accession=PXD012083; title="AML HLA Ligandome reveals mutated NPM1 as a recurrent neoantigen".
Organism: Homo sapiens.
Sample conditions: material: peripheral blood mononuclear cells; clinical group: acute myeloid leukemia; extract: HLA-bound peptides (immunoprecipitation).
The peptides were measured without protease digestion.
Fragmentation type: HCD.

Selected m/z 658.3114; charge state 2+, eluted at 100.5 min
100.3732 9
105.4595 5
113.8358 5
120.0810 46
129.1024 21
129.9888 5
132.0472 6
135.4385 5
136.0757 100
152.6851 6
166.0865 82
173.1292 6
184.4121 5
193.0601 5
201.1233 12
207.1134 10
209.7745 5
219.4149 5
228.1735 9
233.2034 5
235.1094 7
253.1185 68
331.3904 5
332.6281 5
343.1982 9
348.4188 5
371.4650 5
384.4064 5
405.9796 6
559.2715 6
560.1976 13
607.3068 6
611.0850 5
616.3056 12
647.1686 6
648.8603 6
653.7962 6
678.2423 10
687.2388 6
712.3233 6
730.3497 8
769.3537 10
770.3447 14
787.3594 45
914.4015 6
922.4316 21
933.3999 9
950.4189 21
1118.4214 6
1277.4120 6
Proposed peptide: KVDTDGNGYISF
How sure: 99%
Mods: none
Formula: C58H86N14O21
Calculated mass: 1314.6092 Da
Explained intensity: 71%
Cleavages seen: 9 of 11
Protein match: Plastin-2 (LCP1, P13796)
Protein positions: 20-31
Organism: Homo sapiens
Measured neutral mass: 1314.608 Da
Fragment matches: 120.0810 -> imm. F; 136.0757 -> imm. Y; 166.0865 -> y1+; 173.1292 -> IS-CO internal; 201.1233 -> IS internal; 228.1735 -> b2+; 235.1094 -> y2-H2O+; 253.1185 -> y2+; 343.1982 -> b3+; 559.2715 -> b5+; 616.3056 -> b6+; 712.3233 -> b7-H2O+; 730.3497 -> b7+; 769.3537 -> b8-H2O+; 770.3447 -> b8-NH3+; 787.3594 -> b8+; 922.4316 -> a9+; 933.3999 -> b9-NH3+; 950.4189 -> b9+